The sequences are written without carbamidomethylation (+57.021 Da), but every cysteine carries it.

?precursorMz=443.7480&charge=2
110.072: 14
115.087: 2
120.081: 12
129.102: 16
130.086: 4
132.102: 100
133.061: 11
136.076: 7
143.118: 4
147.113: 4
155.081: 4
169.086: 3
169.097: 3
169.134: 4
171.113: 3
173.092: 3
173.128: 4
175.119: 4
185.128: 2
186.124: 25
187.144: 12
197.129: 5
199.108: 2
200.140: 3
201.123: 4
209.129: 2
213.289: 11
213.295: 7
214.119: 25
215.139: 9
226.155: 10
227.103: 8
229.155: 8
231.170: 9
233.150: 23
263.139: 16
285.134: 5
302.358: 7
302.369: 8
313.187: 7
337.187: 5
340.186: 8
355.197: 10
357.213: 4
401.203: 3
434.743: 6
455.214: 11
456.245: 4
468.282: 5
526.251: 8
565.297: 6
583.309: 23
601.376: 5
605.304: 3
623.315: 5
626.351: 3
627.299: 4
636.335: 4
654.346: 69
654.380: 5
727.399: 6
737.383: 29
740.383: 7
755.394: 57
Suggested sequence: KPELDATL
P(correct): 99%
Chemical formula: C39H67N9O14
Calculated mass: 885.4807 Da
Mass error: +0.8 ppm
Share of listed intensity explained: 61%
Bonds covered: 6 of 7
Protein: Small ribosomal subunit protein uS3 (rpsC, Q5ZYN7)
Protein's organism: Legionella pneumophila
Precursor neutral mass: 885.481 Da
Ion assignments:
132.10 y(1) +L
233.15 y(2) +T
226.16 b(2) +KP
355.20 b(3) +E
468.28 b(4) +L
583.31 b(5) +D
654.35 b(6) +A
755.39 b(7) +T
215.14 y(2)-H2O
401.20 y(4)-H2O
740.38 y(7)-H2O
209.13 b(2)-NH3
337.19 b(3)-H2O
565.30 b(5)-H2O
636.34 b(6)-H2O
737.38 b(7)-H2O
626.35 a(6)
727.40 a(7)
434.74 precursor-H2O(2+)
155.08 int AT-H2O
173.09 int AT
199.11 int PE-CO
227.10 int PE
340.19 int PEL
455.21 int PELD
526.25 int PELDA
627.30 int PELDAT

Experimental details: Sample source (organism): Legionella pneumophila. Proteolytic enzyme: trypsin. How were the spectra acquired? On Q Exactive, using HCD.